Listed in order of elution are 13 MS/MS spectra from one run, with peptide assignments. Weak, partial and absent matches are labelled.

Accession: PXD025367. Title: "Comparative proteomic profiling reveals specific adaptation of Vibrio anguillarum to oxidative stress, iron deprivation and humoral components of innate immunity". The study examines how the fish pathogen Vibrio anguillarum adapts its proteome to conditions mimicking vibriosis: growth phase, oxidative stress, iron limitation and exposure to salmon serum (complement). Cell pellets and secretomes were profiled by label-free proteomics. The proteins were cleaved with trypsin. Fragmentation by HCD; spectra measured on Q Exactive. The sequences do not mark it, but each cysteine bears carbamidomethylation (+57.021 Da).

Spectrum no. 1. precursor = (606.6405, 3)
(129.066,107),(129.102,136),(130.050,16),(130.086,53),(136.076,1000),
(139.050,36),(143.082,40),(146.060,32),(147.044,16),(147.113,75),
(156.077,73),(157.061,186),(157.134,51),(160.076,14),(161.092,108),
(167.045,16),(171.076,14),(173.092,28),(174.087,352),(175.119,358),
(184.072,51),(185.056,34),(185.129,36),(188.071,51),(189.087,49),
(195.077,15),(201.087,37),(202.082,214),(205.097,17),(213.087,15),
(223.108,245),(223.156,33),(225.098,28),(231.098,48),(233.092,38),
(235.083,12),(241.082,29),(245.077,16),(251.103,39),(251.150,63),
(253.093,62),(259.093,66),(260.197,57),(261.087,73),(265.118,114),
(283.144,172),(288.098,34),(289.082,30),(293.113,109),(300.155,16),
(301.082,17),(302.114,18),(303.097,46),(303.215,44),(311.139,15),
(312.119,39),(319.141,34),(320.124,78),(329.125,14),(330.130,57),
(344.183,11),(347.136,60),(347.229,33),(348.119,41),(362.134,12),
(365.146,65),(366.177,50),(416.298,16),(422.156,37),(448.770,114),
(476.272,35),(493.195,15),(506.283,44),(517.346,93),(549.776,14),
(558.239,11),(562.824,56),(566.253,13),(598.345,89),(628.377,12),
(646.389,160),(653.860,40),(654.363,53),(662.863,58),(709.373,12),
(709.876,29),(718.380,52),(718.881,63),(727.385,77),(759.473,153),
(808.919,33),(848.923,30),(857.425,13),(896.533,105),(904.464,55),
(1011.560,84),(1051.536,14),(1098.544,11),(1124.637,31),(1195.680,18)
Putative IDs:
1) NSYEEALDHLETLKR (confidence 65%)
2) NSYEEAIDHLETLKR (confidence 35%)
The I/L forms fit the peaks equally well.
Neutral mass: 1816.900 Da
Assigned peaks for the leading candidate: y1 +R (175.12), y2 +K (303.22), y3 +L (416.30), y4 +T (517.35), y5 +E (646.39), y6 +L (759.47), y7 +H (896.53), y7++ (448.77), y8 +D (1011.56), y8++ (506.28), y9 +L (1124.64), y9++ (562.82), y10 +A (1195.68), y10++ (598.35), y11++ +E (662.86), y12++ +E (727.39), y13++ +Y (808.92), b2 +NS (202.08), b3 +Y (365.15), y5-H2O (628.38), y11-H2O++ (653.86), y12-H2O++ (718.38), b2-H2O (184.07), b2-NH3 (185.06), b3-H2O (347.14), b3-NH3 (348.12), a2 (174.09), internal AL-CO (157.13), internal EA-CO (173.09), internal AL (185.13), internal EA (201.09), internal ET-H2O (213.09), internal SY-CO (223.11), internal HL-CO (223.16), internal DH-CO (225.10), internal ET (231.10), internal SY-H2O (233.09), internal EE-H2O (241.08), internal SY (251.10), internal HL (251.15), internal DH (253.09), internal EE (259.09), internal YE-CO (265.12), internal YE (293.11), internal ALD (300.16), internal EEA-H2O (312.12), internal EEA (330.13), internal LET (344.18), internal LDH (366.18), internal YEE (422.16), internal YEEA (493.20), Y immonium (136.08), y11-H2O++ isotope (654.36), y12-H2O++ isotope (718.88)

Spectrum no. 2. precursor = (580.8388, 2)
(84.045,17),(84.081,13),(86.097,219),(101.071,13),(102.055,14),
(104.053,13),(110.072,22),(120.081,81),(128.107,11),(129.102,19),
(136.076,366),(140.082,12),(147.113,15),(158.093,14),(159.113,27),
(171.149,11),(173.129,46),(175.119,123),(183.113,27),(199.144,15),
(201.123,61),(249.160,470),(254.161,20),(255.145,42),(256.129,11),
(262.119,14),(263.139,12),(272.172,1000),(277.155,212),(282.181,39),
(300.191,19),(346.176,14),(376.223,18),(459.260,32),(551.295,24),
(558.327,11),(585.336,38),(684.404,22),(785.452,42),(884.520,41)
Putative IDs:
1) YIVTVVVDPR (confidence 99%)
Neutral mass: 1159.663 Da
Assigned peaks: y1 +R (175.12), y2 +P (272.17), y5 +VVD (585.34), y6 +V (684.40), y7 +T (785.45), y8 +V (884.52), b2 +YI (277.16), b3 +V (376.22), y1-NH3 (158.09), y2-H2O (254.16), y2-NH3 (255.15), b4-H2O (459.26), b5-H2O (558.33), a2 (249.16), internal VV-CO (171.15), internal VT-CO (173.13), internal VT-H2O (183.11), internal VV (199.14), internal VT (201.12), internal VTV-H2O (282.18), internal VTV (300.19), L/I immonium (86.10), Y immonium (136.08)

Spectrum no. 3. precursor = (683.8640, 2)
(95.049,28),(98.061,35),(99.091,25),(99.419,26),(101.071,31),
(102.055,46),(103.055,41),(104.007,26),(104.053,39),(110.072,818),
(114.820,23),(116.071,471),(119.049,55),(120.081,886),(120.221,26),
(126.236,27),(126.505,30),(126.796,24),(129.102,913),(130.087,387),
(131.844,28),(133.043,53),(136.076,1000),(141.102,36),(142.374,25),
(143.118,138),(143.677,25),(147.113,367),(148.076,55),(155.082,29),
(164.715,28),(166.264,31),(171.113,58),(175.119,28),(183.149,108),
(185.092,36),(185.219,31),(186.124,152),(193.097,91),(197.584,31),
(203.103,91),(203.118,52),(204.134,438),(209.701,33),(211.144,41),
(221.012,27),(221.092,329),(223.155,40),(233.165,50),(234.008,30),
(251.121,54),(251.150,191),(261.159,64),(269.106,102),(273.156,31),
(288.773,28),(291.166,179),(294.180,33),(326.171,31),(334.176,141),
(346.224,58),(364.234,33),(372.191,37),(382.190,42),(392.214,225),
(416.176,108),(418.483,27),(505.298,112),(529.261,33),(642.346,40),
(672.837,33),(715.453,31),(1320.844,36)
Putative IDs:
1) YGIFMHLITSGK (confidence 98%)
Neutral mass: 1365.713 Da
Assigned peaks: y1 +K (147.11), y2 +G (204.13), y3 +S (291.17), y4 +T (392.21), y5 +I (505.30), b2 +YG (221.09), b3 +I (334.18), y1-H2O (129.10), y1-NH3 (130.09), y2-H2O (186.12), y3-H2O (273.16), a2 (193.10), internal GI-CO (143.12), internal GI (171.11), internal HL-CO (223.16), internal IF-CO (233.17), internal HL (251.15), internal IF (261.16), internal MH (269.11), internal HLI (364.23), internal MHL (382.19), internal FMH (416.18), internal IFMH (529.26), M immonium (104.05), H immonium (110.07), F immonium (120.08), Y immonium (136.08)

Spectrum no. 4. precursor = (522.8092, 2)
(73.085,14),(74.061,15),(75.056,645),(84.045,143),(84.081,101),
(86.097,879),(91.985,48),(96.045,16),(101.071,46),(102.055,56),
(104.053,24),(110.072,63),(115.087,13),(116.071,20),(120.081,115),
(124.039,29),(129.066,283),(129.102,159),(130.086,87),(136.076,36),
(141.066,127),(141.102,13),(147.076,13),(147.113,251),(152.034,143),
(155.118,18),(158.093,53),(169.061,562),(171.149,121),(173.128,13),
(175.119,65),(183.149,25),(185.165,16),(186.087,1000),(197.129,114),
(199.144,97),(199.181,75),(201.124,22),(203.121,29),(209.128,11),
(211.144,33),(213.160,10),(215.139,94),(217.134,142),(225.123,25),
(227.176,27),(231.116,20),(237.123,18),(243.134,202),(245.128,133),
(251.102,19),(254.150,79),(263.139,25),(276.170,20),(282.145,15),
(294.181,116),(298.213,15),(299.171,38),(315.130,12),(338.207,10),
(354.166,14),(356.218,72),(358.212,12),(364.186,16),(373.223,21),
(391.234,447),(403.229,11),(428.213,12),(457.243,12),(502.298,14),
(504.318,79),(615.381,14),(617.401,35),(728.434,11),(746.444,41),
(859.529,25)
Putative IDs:
1) GQIEILPFK (confidence 50%)
2) GQIEIIPFK (confidence 50%)
The I/L forms fit the peaks equally well.
Neutral mass: 1043.604 Da
Assigned peaks for the leading candidate: y1 +K (147.11), y2 +F (294.18), y3 +P (391.23), y4 +L (504.32), y5 +I (617.40), y6 +E (746.44), y7 +I (859.53), b2 +GQ (186.09), b3 +I (299.17), b4 +E (428.21), y1-H2O (129.10), y1-NH3 (130.09), y2-H2O (276.17), y3-H2O (373.22), y6-H2O (728.43), b2-NH3 (169.06), b3-NH3 (282.15), a2 (158.09), internal LP-CO (183.15), internal IL-CO (199.18), internal LP (211.14), internal IE-CO (215.14), internal PF-CO (217.13), internal IE-H2O (225.12), internal IL (227.18), internal IE (243.13), internal PF (245.13), internal IEI-H2O (338.21), internal IEI (356.22), internal LPF (358.21), E-H2O immonium (84.05), K-NH3 immonium (84.08), L/I immonium (86.10), Q immonium (101.07), E immonium (102.06), F immonium (120.08)

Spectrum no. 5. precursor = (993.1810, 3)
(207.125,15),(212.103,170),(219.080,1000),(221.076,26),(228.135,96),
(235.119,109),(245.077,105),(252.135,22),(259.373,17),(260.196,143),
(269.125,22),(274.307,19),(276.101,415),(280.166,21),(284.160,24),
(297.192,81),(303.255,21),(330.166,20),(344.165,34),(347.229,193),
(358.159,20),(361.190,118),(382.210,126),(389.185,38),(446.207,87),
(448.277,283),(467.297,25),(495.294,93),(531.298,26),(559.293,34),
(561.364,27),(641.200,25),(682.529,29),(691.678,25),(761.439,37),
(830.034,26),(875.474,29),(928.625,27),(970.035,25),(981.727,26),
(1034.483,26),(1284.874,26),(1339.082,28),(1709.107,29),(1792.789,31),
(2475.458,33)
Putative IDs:
1) M(+15.99)AGLGLYGHYVRPHVGTYLDEAITSIK (confidence 90%)
Neutral mass: 2976.521 Da
Assigned peaks: y2 +IK (260.20), y3 +S (347.23), y4 +T (448.28), y5 +I (561.36), y7 +EA (761.44), b2 +M(+15.99)A (219.08), b3 +G (276.10), b4 +L (389.19), b5 +G (446.21), b6 +L (559.29), b3-CH4SO (212.10), b5-CH4SO (382.21), b6-CH4SO (495.29), a4 (361.19), a6 (531.30), internal PH-CO (207.13), internal GLG (228.14), internal PH (235.12), internal DE (245.08), internal LDE (358.16)

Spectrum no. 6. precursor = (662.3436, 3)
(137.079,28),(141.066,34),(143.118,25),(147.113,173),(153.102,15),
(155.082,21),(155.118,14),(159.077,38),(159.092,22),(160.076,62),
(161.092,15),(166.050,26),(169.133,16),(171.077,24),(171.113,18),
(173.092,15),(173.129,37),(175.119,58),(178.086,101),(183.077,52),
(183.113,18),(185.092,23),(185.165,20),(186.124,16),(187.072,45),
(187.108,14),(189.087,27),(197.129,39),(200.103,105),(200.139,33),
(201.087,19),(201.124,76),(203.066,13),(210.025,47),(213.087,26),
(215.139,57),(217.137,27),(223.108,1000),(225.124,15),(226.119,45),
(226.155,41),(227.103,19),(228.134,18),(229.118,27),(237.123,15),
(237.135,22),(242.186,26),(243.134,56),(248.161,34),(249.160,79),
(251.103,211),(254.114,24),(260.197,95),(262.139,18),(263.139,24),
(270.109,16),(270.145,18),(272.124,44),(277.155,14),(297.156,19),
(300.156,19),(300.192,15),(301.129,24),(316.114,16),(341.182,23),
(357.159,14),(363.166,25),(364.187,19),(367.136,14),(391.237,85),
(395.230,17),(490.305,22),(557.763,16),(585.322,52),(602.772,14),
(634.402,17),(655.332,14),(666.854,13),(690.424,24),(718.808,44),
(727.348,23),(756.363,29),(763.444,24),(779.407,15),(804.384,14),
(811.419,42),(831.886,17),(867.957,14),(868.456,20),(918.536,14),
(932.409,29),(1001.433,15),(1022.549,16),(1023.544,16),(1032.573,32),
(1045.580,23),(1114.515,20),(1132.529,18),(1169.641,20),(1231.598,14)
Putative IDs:
1) SYISTTYHNDISLVMLK (confidence 99%)
Neutral mass: 1984.009 Da
Assigned peaks: y1 +K (147.11), y2 +L (260.20), y3 +M (391.24), y4 +V (490.31), y6 +SL (690.42), y8 +DI (918.54), y9 +N (1032.57), y10 +H (1169.64), y10++ (585.32), y11++ +Y (666.85), y14++ +STT (811.42), y15++ +I (867.96), b2 +SY (251.10), b3 +I (364.19), y2-H2O (242.19), a2 (223.11), internal ST-CO (161.09), internal ST-H2O (171.08), internal IS-CO (173.13), internal IS-H2O (183.11), internal ST (189.09), internal IS (201.12), internal DI (229.12), internal YI-CO (249.16), internal YI (277.16), internal SLV (300.19), internal YH (301.13), internal HND (367.14), y15++ isotope (868.46)

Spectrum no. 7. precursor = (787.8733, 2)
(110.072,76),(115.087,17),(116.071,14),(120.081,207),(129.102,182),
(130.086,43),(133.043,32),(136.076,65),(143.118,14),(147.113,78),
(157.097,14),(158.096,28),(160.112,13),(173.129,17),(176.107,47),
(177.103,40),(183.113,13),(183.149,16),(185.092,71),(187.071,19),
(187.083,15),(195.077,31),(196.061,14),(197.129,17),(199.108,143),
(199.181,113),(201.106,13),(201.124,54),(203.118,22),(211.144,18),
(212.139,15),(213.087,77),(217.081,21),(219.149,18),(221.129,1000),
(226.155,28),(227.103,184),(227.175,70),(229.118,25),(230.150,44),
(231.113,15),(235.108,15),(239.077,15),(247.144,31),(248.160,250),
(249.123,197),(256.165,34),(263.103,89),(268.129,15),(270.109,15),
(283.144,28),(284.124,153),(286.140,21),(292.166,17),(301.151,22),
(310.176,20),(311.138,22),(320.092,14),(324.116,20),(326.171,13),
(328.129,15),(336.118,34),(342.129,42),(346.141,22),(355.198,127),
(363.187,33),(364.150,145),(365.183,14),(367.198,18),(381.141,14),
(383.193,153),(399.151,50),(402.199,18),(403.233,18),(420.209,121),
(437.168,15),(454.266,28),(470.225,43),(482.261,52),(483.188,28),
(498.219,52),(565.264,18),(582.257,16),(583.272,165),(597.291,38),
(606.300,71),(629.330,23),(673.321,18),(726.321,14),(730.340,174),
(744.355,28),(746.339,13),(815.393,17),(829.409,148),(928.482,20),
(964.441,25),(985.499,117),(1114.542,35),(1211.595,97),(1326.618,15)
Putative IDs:
1) TFDPEGVVFYGDTK (confidence 99%)
Neutral mass: 1573.732 Da
Assigned peaks: y1 +K (147.11), y2 +T (248.16), y3 +D (363.19), y4 +G (420.21), y5 +Y (583.27), y6 +F (730.34), y7 +V (829.41), y8 +V (928.48), y9 +G (985.50), y10 +E (1114.54), y11 +P (1211.60), y11++ (606.30), y12 +D (1326.62), b2 +TF (249.12), b3 +D (364.15), b7 (746.34), y1-H2O (129.10), y1-NH3 (130.09), y2-H2O (230.15), y4-H2O (402.20), y5-H2O (565.26), y11-H2O++ (597.29), b2-H2O (231.11), b3-H2O (346.14), a2 (221.13), internal GV (157.10), internal DP-CO (185.09), internal EG (187.07), internal PE-CO (199.11), internal DP (213.09), internal DT (217.08), internal VF-CO (219.15), internal PE (227.10), internal FD-CO (235.11), internal VF (247.14), internal GVV (256.17), internal FD (263.10), internal EGV-H2O (268.13), internal FY-CO (283.14), internal PEG (284.12), internal EGV (286.14), internal FY (311.14), internal YGD (336.12), internal DPE (342.13), internal PEGV (383.19), internal DPEG (399.15), internal GVVF (403.23), internal YGDT (437.17), internal PEGVV (482.26), internal FYGD (483.19), internal PEGVVF (629.33), F immonium (120.08), Y immonium (136.08)

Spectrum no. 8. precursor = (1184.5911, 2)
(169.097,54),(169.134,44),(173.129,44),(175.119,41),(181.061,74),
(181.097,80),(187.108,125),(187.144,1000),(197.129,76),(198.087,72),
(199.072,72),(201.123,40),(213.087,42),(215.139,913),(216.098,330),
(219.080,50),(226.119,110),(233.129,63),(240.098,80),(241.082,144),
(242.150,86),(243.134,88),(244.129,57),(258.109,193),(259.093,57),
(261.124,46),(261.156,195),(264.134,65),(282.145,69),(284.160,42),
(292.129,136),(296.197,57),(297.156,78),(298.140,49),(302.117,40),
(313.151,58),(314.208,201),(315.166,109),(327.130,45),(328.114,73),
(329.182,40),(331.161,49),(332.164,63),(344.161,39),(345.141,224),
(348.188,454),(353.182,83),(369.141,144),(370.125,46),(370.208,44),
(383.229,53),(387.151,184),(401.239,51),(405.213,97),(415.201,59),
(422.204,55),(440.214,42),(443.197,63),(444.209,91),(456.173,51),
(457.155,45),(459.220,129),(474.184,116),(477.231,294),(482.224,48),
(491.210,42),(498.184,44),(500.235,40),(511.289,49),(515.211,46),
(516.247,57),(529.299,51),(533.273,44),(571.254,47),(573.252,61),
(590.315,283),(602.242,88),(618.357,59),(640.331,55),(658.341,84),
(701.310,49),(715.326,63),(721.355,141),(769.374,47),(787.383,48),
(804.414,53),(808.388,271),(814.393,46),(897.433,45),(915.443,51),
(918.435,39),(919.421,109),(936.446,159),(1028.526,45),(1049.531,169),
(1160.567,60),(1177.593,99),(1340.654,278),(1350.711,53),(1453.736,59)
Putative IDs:
1) TIVSQEEQIYQLQSMLESNK (confidence 99%)
Neutral mass: 2367.168 Da
Assigned peaks: y2 +NK (261.16), y3 +S (348.19), y4 +E (477.23), y5 +L (590.32), y6 +M (721.36), y7 +S (808.39), y8 +Q (936.45), y9 +L (1049.53), y10 +Q (1177.59), y11 +Y (1340.65), y12 +I (1453.74), b2 +TI (215.14), b3 +V (314.21), b4 +S (401.24), b5 +Q (529.30), b6 +E (658.34), b7 +E (787.38), b8 +Q (915.44), b9 +I (1028.53), y2-NH3 (244.13), y3-NH3 (331.16), y4-H2O (459.22), y8-H2O (918.44), y8-NH3 (919.42), y10-NH3 (1160.57), b2-H2O (197.13), b3-H2O (296.20), b4-H2O (383.23), b5-H2O (511.29), b6-H2O (640.33), b7-H2O (769.37), b8-H2O (897.43), a2 (187.14), internal VS-H2O (169.10), internal VS (187.11), internal SQ-H2O (198.09), internal SQ (216.10), internal SM (219.08), internal QE-H2O (240.10), internal EE-H2O (241.08), internal QI (242.15), internal LE (243.13), internal QE (258.11), internal EE (259.09), internal YQ-CO (264.13), internal YQ (292.13), internal VSQ-H2O (297.16), internal VSQ (315.17), internal SQE-H2O (327.13), internal LQS (329.18), internal SML (332.16), internal SQE (345.14), internal QEE-H2O (369.14), internal QLQ (370.21), internal QEE (387.15), internal QIY (405.21), internal VSQE (444.21), internal SQEE (474.18), internal EEQI (500.24), internal QEEQ (515.21), internal QIYQ (533.27)

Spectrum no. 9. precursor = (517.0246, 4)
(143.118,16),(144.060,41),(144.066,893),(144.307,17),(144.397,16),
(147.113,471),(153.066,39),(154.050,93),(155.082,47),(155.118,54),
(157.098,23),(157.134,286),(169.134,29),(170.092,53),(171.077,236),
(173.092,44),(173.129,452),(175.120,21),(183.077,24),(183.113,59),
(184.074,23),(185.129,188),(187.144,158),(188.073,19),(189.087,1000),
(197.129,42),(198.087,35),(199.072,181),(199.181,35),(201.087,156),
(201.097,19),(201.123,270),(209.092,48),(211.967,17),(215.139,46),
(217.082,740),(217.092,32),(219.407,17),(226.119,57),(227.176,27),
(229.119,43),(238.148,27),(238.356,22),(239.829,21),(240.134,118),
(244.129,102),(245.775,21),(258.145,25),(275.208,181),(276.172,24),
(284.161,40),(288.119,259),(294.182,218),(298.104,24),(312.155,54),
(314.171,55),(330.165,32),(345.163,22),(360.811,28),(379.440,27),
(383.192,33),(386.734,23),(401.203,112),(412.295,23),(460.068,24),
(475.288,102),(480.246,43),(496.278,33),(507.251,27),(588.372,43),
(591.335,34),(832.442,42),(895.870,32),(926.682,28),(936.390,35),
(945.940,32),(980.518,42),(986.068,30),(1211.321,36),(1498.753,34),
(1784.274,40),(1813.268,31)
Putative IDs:
1) DTLSEAILDKFEDLAEKK (confidence 90%)
Neutral mass: 2064.069 Da
Assigned peaks: y1 +K (147.11), y2 +K (275.21), y4 +AE (475.29), y4++ (238.15), y5 +L (588.37), y7 +ED (832.44), b2 +DT (217.08), b3 +L (330.17), b2-H2O (199.07), b3-H2O (312.16), a2 (189.09), internal SEA (288.12), internal EAI (314.17), internal LSEA (401.20)

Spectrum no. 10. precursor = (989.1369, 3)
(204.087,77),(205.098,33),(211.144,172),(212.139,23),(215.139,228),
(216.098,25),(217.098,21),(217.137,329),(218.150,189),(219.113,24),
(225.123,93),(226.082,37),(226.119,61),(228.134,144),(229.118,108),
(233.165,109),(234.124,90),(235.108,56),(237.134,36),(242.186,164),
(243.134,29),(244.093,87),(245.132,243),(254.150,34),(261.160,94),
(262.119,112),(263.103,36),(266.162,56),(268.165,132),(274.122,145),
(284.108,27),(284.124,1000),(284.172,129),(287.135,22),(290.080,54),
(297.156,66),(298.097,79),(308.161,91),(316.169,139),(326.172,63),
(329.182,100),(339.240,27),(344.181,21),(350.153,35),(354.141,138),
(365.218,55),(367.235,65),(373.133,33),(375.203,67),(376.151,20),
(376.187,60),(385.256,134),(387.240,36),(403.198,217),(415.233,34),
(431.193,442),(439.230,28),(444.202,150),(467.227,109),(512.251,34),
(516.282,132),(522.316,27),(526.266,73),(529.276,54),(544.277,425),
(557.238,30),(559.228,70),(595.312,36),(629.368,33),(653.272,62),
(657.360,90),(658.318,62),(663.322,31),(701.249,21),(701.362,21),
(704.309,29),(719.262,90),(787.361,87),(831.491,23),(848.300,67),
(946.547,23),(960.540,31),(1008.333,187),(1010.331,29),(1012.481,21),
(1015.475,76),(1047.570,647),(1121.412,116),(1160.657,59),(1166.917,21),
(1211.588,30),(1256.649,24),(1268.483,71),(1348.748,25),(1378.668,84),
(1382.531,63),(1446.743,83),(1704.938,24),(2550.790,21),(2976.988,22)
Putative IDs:
1) IKPLGFNEEVEITLNFICECDCHK (confidence 90%)
Neutral mass: 2964.389 Da
Assigned peaks: y2 +HK (284.17), y3 +C (444.20), y4 +D (559.23), y5 +C (719.26), y6 +E (848.30), y7 +C (1008.33), y8 +I (1121.41), y9 +F (1268.48), y10 +N (1382.53), b2 +IK (242.19), b3 +P (339.24), b11 (1256.65), y2-H2O (266.16), y5-H2O (701.25), b4-NH3++ (218.15)

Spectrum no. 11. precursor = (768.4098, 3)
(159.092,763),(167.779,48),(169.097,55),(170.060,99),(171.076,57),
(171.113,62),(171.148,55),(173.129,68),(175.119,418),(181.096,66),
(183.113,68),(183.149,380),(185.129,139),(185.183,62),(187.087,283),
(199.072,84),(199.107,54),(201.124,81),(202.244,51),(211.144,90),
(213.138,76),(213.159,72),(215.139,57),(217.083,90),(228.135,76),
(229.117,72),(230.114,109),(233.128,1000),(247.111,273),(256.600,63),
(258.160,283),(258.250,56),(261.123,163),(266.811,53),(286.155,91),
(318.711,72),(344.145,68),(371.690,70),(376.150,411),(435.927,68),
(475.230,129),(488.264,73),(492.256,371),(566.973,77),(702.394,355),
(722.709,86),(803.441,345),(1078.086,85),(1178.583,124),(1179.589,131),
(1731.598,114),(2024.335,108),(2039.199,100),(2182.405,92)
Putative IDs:
1) WVDTQVVLALPYDTPIPGYR (confidence 90%)
Neutral mass: 2302.208 Da
Assigned peaks: y1 +R (175.12), y4 +PGY (492.26), y6 +PI (702.39), y7 +T (803.44), y10 +PYD (1178.58), b2 +WV (286.16), y4-NH3 (475.23), a2 (258.16), internal PYD (376.15), W immonium (159.09), y10 isotope (1179.59)

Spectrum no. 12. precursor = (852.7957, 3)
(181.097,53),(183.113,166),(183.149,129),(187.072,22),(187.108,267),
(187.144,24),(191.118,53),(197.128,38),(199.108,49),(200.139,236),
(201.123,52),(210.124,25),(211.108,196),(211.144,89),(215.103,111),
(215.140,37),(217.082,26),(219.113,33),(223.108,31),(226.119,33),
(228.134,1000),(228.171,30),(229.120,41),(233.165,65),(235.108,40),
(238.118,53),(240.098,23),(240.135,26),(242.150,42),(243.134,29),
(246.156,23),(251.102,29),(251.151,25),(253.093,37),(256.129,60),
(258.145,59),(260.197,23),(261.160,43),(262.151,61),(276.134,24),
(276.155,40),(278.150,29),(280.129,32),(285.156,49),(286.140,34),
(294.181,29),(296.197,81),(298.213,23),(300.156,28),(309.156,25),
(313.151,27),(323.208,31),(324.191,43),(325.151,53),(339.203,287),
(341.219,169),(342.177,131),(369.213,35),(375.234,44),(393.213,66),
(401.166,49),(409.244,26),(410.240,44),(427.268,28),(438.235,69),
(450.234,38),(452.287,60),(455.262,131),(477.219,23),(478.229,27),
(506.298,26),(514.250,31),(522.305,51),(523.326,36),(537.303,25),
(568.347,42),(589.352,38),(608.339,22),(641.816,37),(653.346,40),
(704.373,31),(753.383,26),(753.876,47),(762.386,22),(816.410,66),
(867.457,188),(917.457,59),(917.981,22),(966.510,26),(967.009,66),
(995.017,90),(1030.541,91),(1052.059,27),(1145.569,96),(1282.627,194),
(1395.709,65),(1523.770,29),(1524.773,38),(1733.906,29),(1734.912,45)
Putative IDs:
1) INLNLGPTPIQIHDLTYMFLSR (confidence 99%)
Neutral mass: 2555.365 Da
Assigned peaks: y2 +SR (262.15), y3 +L (375.23), y4 +F (522.31), y5 +M (653.35), y6 +Y (816.41), y7 +T (917.46), y8 +L (1030.54), y9 +D (1145.57), y10 +H (1282.63), y10++ (641.82), y11 +I (1395.71), y12 +Q (1523.77), y12++ (762.39), y14 +PI (1733.91), y14++ (867.46), y15++ +T (917.98), y16++ +P (966.51), y17++ +G (995.02), b2 +IN (228.13), b3 +L (341.22), b4 +N (455.26), b5 +L (568.35), y12-H2O++ (753.38), y12-NH3++ (753.88), b2-H2O (210.12), b2-NH3 (211.11), b3-H2O (323.21), b3-NH3 (324.19), b4-NH3 (438.24), b6-NH3 (608.34), a2 (200.14), a4 (427.27), internal PT-H2O (181.10), internal LS-H2O (183.11), internal PI-CO (183.15), internal LT-CO (187.14), internal LT-H2O (197.13), internal PT (199.11), internal LS (201.12), internal PI (211.14), internal LT (215.14), internal DL (229.12), internal FL-CO (233.17), internal GPT-H2O (238.12), internal IQ (242.15), internal IH (251.15), internal HD (253.09), internal GPT (256.13), internal FL (261.16), internal NLG (285.16), internal PIQ (339.20), internal NLN (342.18), internal LGPT (369.21), internal PTPI (409.24), internal PIQI (452.29), internal PTPIQ (537.30), internal PIQIHD (704.37), y12 isotope (1524.77), y14 isotope (1734.91)

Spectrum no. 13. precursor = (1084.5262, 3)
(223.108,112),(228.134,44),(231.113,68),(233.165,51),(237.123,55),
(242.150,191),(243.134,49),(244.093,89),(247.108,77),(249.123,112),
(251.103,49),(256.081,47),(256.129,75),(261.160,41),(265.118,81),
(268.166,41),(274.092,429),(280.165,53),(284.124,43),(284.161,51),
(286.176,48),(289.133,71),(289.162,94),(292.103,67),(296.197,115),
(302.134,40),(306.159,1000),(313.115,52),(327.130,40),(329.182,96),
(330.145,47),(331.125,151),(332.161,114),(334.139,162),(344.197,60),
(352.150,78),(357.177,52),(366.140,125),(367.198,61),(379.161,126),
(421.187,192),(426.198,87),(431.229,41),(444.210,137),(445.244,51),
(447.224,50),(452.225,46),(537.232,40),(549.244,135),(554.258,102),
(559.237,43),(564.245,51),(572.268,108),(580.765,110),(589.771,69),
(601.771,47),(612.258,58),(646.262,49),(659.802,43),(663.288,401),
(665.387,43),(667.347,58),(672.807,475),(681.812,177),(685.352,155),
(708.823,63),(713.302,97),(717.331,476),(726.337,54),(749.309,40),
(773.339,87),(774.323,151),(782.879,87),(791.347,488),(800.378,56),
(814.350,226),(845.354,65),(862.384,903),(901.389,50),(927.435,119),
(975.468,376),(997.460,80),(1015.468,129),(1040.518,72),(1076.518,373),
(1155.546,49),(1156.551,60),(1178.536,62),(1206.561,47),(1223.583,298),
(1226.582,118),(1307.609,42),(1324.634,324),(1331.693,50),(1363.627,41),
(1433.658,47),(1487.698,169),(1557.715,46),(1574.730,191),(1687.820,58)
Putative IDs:
1) AAVSDQLDNTYTTALLSYTFTLAQNQDMR (confidence 99%)
Neutral mass: 3250.557 Da
Assigned peaks: y2 +MR (306.16), y3 +D (421.19), y4 +Q (549.24), y5 +N (663.29), y6 +Q (791.35), y7 +A (862.38), y8 +L (975.47), y9 +T (1076.52), y10 +F (1223.58), y11 +T (1324.63), y12 +Y (1487.70), y13 +S (1574.73), y14 +L (1687.82), b3 +AAV (242.15), b4 +S (329.18), b5 +D (444.21), b6 +Q (572.27), b7 +L (685.35), b8 +D (800.38), b10 +NT (1015.47), b11 +Y (1178.54), y2-NH3 (289.13), y5-NH3 (646.26), y6-H2O (773.34), y6-NH3 (774.32), y7-NH3 (845.35), y10-NH3 (1206.56), y11-NH3 (1307.61), y13-NH3 (1557.72), b5-H2O (426.20), b6-H2O (554.26), b7-H2O (667.35), b10-H2O (997.46), b14-H2O (1433.66), internal SY-CO (223.11), internal TF-H2O (231.11), internal TY-CO (237.12), internal DQ (244.09), internal TY-H2O (247.11), internal TF (249.12), internal SY (251.10), internal TY (265.12), internal TAL-H2O (268.17), internal VSD-H2O (284.12), internal TAL (286.18), internal VSD (302.13), internal SDQ-H2O (313.12), internal SDQ (331.13), internal SYT-H2O (334.14), internal SYT (352.15), internal DQL (357.18), internal NTY (379.16)